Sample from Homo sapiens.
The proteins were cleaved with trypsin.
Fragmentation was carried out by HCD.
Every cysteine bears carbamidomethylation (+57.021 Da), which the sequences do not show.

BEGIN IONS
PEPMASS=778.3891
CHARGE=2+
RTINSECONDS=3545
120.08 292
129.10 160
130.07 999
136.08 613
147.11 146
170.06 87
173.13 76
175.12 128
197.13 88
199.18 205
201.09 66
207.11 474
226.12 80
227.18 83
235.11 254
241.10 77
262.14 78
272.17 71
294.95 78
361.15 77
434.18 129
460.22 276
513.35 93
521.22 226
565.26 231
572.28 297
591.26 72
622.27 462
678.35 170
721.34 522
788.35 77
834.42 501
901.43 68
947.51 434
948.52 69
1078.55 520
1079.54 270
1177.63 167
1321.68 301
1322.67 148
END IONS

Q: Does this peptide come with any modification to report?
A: Nope.

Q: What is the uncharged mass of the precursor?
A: That works out to 1554.764 Da: (m/z − 1.00728) × 2.

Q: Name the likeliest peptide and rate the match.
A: AYGSVMILVTSGDDK [0.99]

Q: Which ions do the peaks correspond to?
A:
mz,ion
129.10,y1-H2O
136.08,imm Y
147.11,y1
199.18,IL-CO internal
207.11,a2
227.18,IL internal
235.11,b2
262.14,y2
361.15,b4-H2O
434.18,y4
460.22,b5-H2O
521.22,y5
591.26,b6-H2O
622.27,y6
721.34,y7
834.42,y8
947.51,y9
1078.55,y10
1177.63,y11
1321.68,y13